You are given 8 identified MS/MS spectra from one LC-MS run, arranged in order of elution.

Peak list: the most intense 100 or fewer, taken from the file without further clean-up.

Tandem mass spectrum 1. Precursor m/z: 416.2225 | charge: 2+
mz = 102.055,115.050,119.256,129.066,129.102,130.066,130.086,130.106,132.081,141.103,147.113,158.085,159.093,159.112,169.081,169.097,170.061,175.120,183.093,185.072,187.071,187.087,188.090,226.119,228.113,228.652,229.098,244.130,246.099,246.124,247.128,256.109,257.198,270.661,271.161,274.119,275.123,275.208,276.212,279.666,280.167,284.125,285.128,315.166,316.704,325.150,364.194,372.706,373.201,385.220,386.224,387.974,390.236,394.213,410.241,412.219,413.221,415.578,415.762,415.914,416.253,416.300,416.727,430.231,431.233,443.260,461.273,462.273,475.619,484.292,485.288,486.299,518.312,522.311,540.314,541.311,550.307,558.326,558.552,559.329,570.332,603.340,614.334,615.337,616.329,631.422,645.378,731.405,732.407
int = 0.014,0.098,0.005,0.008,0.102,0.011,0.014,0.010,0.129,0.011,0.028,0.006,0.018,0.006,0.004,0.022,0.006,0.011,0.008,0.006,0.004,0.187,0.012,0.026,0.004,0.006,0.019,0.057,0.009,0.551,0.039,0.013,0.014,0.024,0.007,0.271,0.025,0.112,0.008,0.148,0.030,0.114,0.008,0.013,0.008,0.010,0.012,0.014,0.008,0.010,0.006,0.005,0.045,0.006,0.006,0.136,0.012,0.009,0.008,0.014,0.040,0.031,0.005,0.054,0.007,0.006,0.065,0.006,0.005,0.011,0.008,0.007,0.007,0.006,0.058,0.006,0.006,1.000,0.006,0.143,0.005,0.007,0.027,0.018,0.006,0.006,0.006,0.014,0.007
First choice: SWPADKK
Probability: 99%
Other possibilities: none close
Ion assignments: 558.33 = y5+, 246.12 = a2+, 274.12 = b2+, 279.67 = y5++, 559.33 = y5+ isotope, 412.22 = int PADK, 284.13 = int PAD, 275.21 = y2+, 129.10 = y1-H2O+, 461.27 = y4+, 540.31 = y5-H2O+, 244.13 = int DK, 390.24 = y3+, 247.13 = a2+ isotope, 280.17 = y5++ isotope, 147.11 = y1+, 275.12 = b2+ isotope, 270.66 = y5-H2O++, 169.10 = int PA, 159.09 = W immonium, 372.71 = y6++, 257.20 = y2-H2O+, 130.09 = y1-NH3+, 315.17 = int ADK, 256.11 = b2-H2O+, 413.22 = int PADK isotope, 364.19 = y6-NH3++, 141.10 = int PA-CO, 130.11 = y1-H2O+ isotope, 276.21 = y2+ isotope, 285.13 = int PAD isotope, 271.16 = y5-H2O++ isotope, 462.27 = y4+ isotope, 443.26 = y4-H2O+, 187.07 = int AD

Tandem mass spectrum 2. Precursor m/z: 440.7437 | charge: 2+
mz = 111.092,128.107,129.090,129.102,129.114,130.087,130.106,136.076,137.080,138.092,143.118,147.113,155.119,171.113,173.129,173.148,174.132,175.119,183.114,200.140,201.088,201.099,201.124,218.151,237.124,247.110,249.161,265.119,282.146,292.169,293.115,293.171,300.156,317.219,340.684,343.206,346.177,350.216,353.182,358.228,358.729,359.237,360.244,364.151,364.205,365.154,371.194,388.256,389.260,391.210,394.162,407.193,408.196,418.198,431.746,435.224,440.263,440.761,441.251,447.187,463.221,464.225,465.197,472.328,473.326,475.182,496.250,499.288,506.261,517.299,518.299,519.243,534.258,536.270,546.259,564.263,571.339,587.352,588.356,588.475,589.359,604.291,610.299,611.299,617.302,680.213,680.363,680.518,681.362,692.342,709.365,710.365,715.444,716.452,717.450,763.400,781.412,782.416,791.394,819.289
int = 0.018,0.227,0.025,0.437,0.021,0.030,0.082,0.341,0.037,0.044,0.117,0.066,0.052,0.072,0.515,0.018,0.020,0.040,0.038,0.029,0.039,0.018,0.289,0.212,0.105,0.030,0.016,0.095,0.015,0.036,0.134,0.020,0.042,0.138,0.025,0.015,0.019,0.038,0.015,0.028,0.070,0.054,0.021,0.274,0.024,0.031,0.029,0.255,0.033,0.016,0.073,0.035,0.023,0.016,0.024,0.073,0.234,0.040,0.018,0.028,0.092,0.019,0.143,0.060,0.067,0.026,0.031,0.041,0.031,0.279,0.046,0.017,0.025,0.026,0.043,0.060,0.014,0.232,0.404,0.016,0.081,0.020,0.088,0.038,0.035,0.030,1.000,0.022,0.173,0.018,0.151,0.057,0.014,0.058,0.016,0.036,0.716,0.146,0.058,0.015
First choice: VTYEAVAK
Probability: 99%
Other possibilities: none close
Ion assignments: 680.36 = y6+, 781.41 = y7+, 173.13 = a2+, 129.10 = y1-H2O+, 136.08 = Y immonium, 201.12 = b2+, 517.30 = y5+, 364.15 = int YEA, 388.26 = y4+, 218.15 = y2+, 681.36 = y6+ isotope, 782.42 = y7+ isotope, 465.20 = int TYEA, 317.22 = y3+, 293.12 = int YE, 143.12 = int AV-CO, 237.12 = int TY-CO, 265.12 = int TY, 463.22 = int YEAV, 130.11 = y1-H2O+ isotope, 394.16 = int TYE, 171.11 = int AV, 147.11 = y1+, 564.26 = b5+, 518.30 = y5+ isotope, 546.26 = b5-H2O+, 300.16 = int EAV, 499.29 = y5-H2O+, 201.09 = int EA, 183.11 = b2-H2O+, 137.08 = Y immonium isotope, 763.40 = y7-H2O+, 389.26 = y4+ isotope, 365.15 = int YEA isotope, 130.09 = y1-NH3+, 247.11 = int TY-H2O, 200.14 = y2-H2O+, 371.19 = int EAVA, 536.27 = a5+, 340.68 = y6++, 174.13 = a2+ isotope, 346.18 = b3-H2O+, 464.23 = int YEAV isotope, 391.21 = y7++, 282.15 = int EAV-H2O

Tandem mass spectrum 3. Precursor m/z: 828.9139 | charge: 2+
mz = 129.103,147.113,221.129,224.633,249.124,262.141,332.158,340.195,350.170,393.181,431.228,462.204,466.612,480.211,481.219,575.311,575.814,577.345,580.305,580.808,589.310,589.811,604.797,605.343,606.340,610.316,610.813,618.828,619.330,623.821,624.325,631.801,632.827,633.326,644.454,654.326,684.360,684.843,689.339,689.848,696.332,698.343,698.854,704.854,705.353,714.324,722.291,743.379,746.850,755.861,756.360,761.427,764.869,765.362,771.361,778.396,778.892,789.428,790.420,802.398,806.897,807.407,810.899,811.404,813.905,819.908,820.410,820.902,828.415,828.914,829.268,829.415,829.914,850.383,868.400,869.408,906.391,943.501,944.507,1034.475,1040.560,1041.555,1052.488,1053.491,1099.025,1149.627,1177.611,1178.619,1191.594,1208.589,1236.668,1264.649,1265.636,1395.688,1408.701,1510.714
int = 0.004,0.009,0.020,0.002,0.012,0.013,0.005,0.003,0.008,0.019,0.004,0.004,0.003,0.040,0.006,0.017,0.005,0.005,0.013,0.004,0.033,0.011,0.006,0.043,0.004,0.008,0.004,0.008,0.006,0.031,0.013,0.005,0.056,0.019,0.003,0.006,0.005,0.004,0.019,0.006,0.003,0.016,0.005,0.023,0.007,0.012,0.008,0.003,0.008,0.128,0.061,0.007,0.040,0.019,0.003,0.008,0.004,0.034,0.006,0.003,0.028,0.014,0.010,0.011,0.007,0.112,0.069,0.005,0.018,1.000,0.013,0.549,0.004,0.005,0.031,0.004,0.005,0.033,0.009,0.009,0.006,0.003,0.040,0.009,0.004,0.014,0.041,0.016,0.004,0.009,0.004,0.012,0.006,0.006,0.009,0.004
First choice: TFTVRPSPGPHSMDK
Probability: 99%
Other possibilities: none close
Ion assignments: 828.91 = parent++, 829.42 = parent++ isotope, 755.86 = b14++, 819.91 = parent-H2O++, 820.41 = parent-H2O++ isotope, 756.36 = b14++ isotope, 632.83 = b12++, 605.34 = b5+, 1177.61 = b11+, 480.21 = y4+, 1052.49 = y10+, 789.43 = b7+, 589.31 = b11++, 943.50 = b9+, 623.82 = b12-H2O++, 868.40 = y8+, 704.85 = y13++, 221.13 = a2+, 633.33 = b12++ isotope, 689.34 = b13-H2O++, 393.18 = y3+, 698.34 = b13++, 1178.62 = b11+ isotope, 624.33 = b12-H2O++ isotope, 262.14 = y2+, 580.31 = b11-H2O++, 1264.65 = b12+, 249.12 = b2+, 714.32 = y6+, 589.81 = b11++ isotope, 1208.59 = y11+, 1408.70 = y13+, 1053.49 = y10+ isotope, 1034.48 = y10-H2O+, 944.51 = b9+ isotope, 147.11 = y1+, 778.40 = y14++, 746.85 = b14-H2O++, 350.17 = b3+, 761.43 = a7+, 705.35 = y13++ isotope, 1040.56 = b10+, 654.33 = y12++, 604.80 = y11++, 481.22 = y4+ isotope, 1395.69 = b13+, 332.16 = b3-H2O+, 850.38 = y8-H2O+, 577.35 = a5+, 431.23 = b4-H2O+, 869.41 = y8+ isotope, 778.89 = y14++ isotope, 462.20 = y4-H2O+, 580.81 = b11-H2O++ isotope, 1510.71 = b14+, 829.91 = parent++ 2nd isotope, 129.10 = y1-H2O+, 1041.56 = b10+ isotope

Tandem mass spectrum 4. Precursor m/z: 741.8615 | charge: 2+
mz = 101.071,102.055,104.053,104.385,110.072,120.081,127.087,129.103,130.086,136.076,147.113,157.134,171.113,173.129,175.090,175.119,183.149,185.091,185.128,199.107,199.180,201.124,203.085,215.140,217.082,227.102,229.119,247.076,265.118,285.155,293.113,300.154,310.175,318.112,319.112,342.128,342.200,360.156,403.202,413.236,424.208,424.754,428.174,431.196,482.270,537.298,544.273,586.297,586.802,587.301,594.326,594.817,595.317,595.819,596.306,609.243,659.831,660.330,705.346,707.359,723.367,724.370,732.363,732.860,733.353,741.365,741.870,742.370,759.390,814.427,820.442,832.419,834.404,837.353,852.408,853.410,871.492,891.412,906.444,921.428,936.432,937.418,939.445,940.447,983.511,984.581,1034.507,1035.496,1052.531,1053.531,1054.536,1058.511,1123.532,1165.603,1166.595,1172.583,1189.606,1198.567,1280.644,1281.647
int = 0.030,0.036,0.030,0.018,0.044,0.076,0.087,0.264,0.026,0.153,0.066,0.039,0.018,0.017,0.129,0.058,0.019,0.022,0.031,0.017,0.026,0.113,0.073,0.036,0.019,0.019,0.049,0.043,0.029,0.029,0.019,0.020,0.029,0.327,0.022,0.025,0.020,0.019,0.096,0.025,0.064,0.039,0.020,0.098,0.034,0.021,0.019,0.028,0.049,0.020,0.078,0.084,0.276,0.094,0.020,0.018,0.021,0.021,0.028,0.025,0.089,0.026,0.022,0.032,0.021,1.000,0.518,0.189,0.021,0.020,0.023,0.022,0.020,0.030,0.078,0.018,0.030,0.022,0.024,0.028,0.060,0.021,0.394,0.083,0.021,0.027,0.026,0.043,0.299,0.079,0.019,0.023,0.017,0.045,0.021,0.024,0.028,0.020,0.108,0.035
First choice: AMDILSEEGLNYK
Probability: 99%
Other possibilities: none close
Ion assignments: 939.45 = y8+, 318.11 = b3+, 1052.53 = y9+, 129.10 = y1-H2O+, 136.08 = Y immonium, 175.09 = a2+, 201.12 = int LS, 1280.64 = y11+, 431.20 = b4+, 403.20 = a4+, 723.37 = y6+, 940.45 = y8+ isotope, 1053.53 = y9+ isotope, 852.41 = y7+, 594.33 = y5+, 203.09 = b2+, 147.11 = y1+, 229.12 = int DI, 1165.60 = y10+, 1035.50 = y9-NH3+, 247.08 = int MD, 102.06 = E immonium, 1281.65 = y11+ isotope, 732.86 = parent-H2O++, 104.05 = M immonium, 285.16 = int GLN, 310.18 = y2+, 921.43 = y8-H2O+, 705.35 = y6-H2O+, 130.09 = y1-NH3+, 724.37 = y6+ isotope, 1034.51 = y9-H2O+, 537.30 = y4+, 342.20 = int DIL, 300.15 = int EGL, 834.40 = y7-H2O+, 1054.54 = y9+ 2nd isotope, 360.16 = int MDI, 544.27 = b5+, 217.08 = int SE, 853.41 = y7+ isotope, 171.11 = int GL, 173.13 = int LS-CO

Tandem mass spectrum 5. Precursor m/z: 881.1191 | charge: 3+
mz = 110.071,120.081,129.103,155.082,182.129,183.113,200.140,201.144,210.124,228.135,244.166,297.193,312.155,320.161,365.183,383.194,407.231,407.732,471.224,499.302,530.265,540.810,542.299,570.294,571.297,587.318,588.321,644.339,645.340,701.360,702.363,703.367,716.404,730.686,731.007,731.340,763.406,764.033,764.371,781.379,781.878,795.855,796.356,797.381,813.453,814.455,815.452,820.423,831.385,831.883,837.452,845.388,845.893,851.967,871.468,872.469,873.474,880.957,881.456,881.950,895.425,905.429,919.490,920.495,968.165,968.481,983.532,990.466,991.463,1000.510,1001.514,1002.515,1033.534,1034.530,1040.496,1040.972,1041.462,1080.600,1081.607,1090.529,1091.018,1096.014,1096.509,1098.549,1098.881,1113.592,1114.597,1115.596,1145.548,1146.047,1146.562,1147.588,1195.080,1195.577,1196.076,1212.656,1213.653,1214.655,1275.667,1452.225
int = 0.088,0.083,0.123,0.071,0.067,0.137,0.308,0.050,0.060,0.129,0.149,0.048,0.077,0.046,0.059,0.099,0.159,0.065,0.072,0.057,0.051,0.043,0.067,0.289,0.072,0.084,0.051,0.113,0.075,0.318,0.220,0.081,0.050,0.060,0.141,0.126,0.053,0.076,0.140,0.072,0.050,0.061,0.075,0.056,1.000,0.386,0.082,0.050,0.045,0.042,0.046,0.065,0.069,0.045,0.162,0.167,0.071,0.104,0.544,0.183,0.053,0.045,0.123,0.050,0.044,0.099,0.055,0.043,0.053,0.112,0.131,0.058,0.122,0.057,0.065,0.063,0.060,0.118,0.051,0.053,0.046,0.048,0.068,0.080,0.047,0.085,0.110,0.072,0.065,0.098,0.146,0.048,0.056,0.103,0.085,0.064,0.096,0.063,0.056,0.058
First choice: KIGSETFGVNIEDNGPGIPPEFVPK
Probability: 90%
Other possibilities: none close
Ion assignments: 813.45 = y7+, 814.46 = y7+ isotope, 570.29 = int PPEFV, 407.23 = y7++, 244.17 = y2+, 129.10 = y1-H2O+, 919.49 = b9+, 1033.53 = b10+, 120.08 = F immonium, 815.45 = y7+ 2nd isotope, 571.30 = int PPEFV isotope, 781.38 = b15++, 471.22 = int PPEF, 407.73 = y7++ isotope, 1034.53 = b10+ isotope, 1275.67 = b12+, 763.41 = b7+, 820.42 = b8+, 716.40 = y6+, 920.50 = b9+ isotope, 781.88 = b15++ isotope, 540.81 = y10++
Probable co-eluting peptide: QVTAFAPGNHAINFIDEHDEVVIEGIGGPSGQAK, 4+, precursor 880.19. Ions: 228.14 = b2+, 587.32 = y6+, 644.34 = y7+, 701.36 = y8+, 871.47 = y10+, 1000.51 = y11+, 1113.59 = y12+, 1212.66 = y13+

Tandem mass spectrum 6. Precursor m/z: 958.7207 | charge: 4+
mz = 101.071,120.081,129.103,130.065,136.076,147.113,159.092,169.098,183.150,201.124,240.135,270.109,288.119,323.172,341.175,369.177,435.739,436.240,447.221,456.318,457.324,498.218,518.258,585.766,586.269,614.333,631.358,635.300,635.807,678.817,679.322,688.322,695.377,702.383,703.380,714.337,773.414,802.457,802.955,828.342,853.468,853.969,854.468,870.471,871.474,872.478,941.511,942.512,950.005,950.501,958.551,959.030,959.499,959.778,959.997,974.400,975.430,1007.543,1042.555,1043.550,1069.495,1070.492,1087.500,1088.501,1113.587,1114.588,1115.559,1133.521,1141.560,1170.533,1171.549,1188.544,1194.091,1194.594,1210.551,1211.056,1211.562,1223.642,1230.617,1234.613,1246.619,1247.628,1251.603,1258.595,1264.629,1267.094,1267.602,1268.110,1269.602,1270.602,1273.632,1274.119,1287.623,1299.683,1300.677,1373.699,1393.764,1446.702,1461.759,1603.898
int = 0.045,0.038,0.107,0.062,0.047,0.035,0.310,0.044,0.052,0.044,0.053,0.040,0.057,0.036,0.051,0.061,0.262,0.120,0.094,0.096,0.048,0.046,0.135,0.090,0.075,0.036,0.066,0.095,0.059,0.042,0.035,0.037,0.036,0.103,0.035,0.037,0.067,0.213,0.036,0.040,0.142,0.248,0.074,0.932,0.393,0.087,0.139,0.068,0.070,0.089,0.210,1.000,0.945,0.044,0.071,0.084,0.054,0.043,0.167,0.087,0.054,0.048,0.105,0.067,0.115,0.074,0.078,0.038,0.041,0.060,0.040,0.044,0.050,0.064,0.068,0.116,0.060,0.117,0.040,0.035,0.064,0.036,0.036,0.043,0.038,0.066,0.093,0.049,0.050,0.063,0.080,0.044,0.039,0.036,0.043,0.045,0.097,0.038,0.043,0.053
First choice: EGTVEDGSAQITVSASAESDEIKDLWATAPAAIAGQDK
Probability: 99%
Other possibilities: none close
Ion assignments: 870.47 = y9+, 871.47 = y9+ isotope, 159.09 = W immonium, 435.74 = y9++, 1042.56 = y11+, 941.51 = y10+, 518.26 = y5+, 436.24 = y9++ isotope, 1211.06 = b24++ isotope, 1113.59 = y12+, 129.10 = y1-H2O+, 1087.50 = b11+, 702.38 = y7+, 447.22 = y4+, 1267.60 = b25++ isotope, 1043.55 = y11+ isotope, 872.48 = y9+ 2nd isotope, 974.40 = b10+, 1114.59 = y12+ isotope, 942.51 = y10+ isotope, 1210.55 = b24++, 773.41 = y8+, 1088.50 = b11+ isotope, 1267.09 = b25++, 1194.59 = y23++ isotope, 1270.60 = b13-NH3+, 369.18 = b4-H2O+, 1211.56 = b24++ 2nd isotope, 1170.53 = b12-H2O+, 288.12 = b3+, 1069.50 = b11-H2O+, 240.14 = int APA, 1269.60 = b13-H2O+, 1194.09 = y23++, 1268.11 = b25++ 2nd isotope, 1070.49 = b11-H2O+ isotope, 498.22 = b5-H2O+, 101.07 = Q immonium, 1188.54 = b12+, 169.10 = int AP, 201.12 = int TV, 1258.60 = b25-NH3++, 1300.68 = y13+ isotope, 1141.56 = y22-H2O++, 270.11 = b3-H2O+, 828.34 = b9-H2O+, 1287.62 = b13+, 1264.63 = y25-NH3++, 1299.68 = y13+, 703.38 = y7+ isotope, 147.11 = y1+

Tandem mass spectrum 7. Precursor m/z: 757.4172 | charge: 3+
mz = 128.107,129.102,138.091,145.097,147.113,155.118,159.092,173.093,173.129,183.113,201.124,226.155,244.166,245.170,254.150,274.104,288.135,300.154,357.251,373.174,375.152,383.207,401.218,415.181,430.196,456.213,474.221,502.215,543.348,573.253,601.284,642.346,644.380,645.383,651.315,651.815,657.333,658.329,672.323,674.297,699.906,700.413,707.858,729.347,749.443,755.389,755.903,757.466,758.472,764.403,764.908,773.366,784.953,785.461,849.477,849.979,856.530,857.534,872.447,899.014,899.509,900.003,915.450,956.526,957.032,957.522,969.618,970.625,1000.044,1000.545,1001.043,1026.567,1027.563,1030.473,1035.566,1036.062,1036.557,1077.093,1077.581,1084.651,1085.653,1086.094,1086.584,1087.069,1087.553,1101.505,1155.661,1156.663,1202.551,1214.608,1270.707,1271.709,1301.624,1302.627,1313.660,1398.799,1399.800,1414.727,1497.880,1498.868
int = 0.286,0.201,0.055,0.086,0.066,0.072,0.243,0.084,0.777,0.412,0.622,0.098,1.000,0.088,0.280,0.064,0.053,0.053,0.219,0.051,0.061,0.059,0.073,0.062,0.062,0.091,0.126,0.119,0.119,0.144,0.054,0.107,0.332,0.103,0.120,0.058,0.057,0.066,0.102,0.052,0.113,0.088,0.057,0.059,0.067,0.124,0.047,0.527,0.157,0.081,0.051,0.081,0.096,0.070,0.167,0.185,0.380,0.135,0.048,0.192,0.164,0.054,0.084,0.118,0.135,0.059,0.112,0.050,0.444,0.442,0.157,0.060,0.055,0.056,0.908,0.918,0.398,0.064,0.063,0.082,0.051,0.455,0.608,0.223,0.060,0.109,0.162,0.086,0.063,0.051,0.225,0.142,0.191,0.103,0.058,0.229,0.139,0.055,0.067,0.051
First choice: VTASDVEAVKDADIVITWLPK
Probability: 99%
Other possibilities: none close
Ion assignments: 244.17 = y2+, 1036.06 = y19++ isotope, 1035.57 = y19++, 173.13 = a2+, 201.12 = b2+, 1086.09 = y20++, 1000.04 = y18++, 1000.55 = y18++ isotope, 183.11 = b2-H2O+, 1036.56 = y19++ 2nd isotope, 856.53 = y7+, 644.38 = y5+, 254.15 = b3-H2O+, 159.09 = W immonium, 1398.80 = y12+, 1270.71 = y11+, 357.25 = y3+, 129.10 = y1-H2O+, 899.01 = y16++, 1301.62 = b13+, 849.98 = y15++ isotope, 849.48 = y15++, 899.51 = y16++ isotope, 1001.04 = y18++ 2nd isotope, 1271.71 = y11+ isotope, 1399.80 = y12+ isotope, 857.53 = y7+ isotope, 957.03 = y17++ isotope, 474.22 = b5+, 651.32 = b13++, 956.53 = y17++, 699.91 = y12++, 969.62 = y8+, 1302.63 = b13+ isotope, 645.38 = y5+ isotope, 226.16 = y2-H2O+, 784.95 = y14++, 456.21 = b5-H2O+, 700.41 = y12++ isotope, 245.17 = y2+ isotope, 145.10 = int TA-CO, 173.09 = int TA, 1084.65 = y9+, 773.37 = b8+, 401.22 = int ITW, 785.46 = y14++ isotope, 749.44 = y13++, 1497.88 = y13+, 147.11 = y1+, 274.10 = int ASD, 1077.09 = y20-H2O++, 1077.58 = y20-NH3++, 415.18 = int DVEA, 430.20 = int KDAD, 375.15 = int TASD, 1026.57 = y19-H2O++, 383.21 = int ITW-H2O, 651.82 = b13++ isotope, 707.86 = b14++, 1414.73 = b14+, 900.00 = y16++ 2nd isotope, 300.15 = int VEA, 288.14 = int TW, 373.17 = int ASDV, 1085.65 = y9+ isotope, 970.63 = y8+ isotope, 872.45 = b9+

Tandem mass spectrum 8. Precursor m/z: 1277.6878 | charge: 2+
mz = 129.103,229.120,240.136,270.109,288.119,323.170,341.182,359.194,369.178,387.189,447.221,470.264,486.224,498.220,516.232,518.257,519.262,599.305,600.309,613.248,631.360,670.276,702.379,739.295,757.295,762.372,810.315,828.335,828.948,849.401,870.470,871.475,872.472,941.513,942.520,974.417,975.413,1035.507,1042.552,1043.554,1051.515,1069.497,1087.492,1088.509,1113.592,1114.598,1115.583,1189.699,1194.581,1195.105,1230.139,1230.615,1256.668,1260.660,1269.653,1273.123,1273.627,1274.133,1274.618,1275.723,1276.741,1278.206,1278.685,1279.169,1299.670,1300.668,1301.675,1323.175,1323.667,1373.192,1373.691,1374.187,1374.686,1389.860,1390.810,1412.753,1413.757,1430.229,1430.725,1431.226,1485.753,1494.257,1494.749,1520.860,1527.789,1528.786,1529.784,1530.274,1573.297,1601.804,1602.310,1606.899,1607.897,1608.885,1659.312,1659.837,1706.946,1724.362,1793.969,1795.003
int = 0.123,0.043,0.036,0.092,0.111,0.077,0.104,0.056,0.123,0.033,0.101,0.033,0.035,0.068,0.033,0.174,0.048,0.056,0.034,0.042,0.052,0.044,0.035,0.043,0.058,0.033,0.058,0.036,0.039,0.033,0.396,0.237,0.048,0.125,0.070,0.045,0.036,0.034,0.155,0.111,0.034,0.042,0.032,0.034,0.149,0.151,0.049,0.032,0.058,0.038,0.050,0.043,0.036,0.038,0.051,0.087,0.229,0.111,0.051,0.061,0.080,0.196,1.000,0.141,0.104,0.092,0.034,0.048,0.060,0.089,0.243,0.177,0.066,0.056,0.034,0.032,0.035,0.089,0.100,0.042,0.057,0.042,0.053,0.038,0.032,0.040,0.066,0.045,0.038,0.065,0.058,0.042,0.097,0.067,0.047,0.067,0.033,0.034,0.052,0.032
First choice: LDVAAEYSVSMLSTAMALKEALIK
Probability: 90%
Other possibilities: none close
Ion assignments: 129.10 = y1-H2O+, 599.31 = b6+, 229.12 = b2+, 1606.90 = y15+, 600.31 = b6+ isotope, 1035.51 = b10+, 470.26 = b5+, 762.37 = b7+, 849.40 = b8+
Probable co-eluting peptide: EGTVEDGSAQITVSASAESDEIKDLWATAPAAIAGQDK, 3+, precursor 1277.95. Ions: 288.12 = b3+, 387.19 = b4+, 447.22 = y4+, 516.23 = b5+, 518.26 = y5+, 702.38 = y7+, 870.47 = y9+, 941.51 = y10+, 974.42 = b10+, 1042.55 = y11+, 1087.49 = b11+, 1113.59 = y12+, 1299.67 = y13+, 1412.75 = y14+, 1527.79 = y15+

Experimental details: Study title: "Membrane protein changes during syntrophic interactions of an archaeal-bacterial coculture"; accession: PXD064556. Species listed for the study: Nitratidesulfovibrio vulgaris str. Hildenborough and Methanococcus maripaludis S2. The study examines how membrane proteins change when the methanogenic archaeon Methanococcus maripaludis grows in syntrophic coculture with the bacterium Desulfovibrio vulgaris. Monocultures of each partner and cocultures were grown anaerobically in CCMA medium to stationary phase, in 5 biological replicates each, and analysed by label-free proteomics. Experimental condition: treatment: monoculture; material: whole cells; medium: CCMA medium, anaerobic, 37 °C; time: stationary phase. The enzyme used for digestion was trypsin. Recorded with HCD fragmentation (instrument: Orbitrap Exploris 480).